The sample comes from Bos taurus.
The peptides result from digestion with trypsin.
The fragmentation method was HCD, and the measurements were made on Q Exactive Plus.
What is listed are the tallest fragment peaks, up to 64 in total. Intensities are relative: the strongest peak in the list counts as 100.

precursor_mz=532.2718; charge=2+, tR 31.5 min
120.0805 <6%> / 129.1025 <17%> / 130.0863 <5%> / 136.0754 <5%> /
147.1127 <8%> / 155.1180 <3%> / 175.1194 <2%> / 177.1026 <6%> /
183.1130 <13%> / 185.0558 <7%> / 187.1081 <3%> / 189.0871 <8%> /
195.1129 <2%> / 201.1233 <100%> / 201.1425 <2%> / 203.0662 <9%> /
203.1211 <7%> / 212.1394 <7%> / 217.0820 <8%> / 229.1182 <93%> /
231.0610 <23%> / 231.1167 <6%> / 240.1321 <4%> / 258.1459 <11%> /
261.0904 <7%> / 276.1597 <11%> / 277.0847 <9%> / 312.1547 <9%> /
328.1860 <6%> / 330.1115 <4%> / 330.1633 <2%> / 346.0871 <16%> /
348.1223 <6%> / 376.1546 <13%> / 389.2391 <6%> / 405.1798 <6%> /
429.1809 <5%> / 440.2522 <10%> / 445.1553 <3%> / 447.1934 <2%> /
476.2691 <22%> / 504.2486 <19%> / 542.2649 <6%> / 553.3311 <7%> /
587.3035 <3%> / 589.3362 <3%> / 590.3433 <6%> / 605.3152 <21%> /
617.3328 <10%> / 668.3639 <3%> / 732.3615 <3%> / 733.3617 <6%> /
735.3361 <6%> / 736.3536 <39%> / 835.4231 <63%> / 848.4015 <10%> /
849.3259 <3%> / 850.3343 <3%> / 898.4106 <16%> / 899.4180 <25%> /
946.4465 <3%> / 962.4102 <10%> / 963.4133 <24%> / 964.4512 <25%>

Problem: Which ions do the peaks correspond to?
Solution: 129.1025 is y1-H2O, 130.0863 is y1-NH3, 147.1127 is y1, 189.0871 is ES-CO internal, 201.1233 is a2, 203.1211 is VM-CO internal, 217.0820 is ES internal, 229.1182 is b2, 231.1167 is VM internal, 258.1459 is y2-H2O, 261.0904 is ME internal, 312.1547 is ESI-H2O internal, 328.1860 is b3, 330.1115 is MES-H2O internal, 330.1633 is ESI internal, 348.1223 is MES internal, 389.2391 is y3, 447.1934 is VMES internal, 476.2691 is y4, 587.3035 is y5-H2O, 605.3152 is y5, 736.3536 is y6, 835.4231 is y7, 899.4180 is b8-H2O, 946.4465 is y8-H2O

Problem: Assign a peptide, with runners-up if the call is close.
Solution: VEVMESIEK (99%)

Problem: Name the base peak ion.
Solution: The signal at m/z 201.1233 corresponds to a2, namely the first 2 residues (VE), charge 1+, minus CO.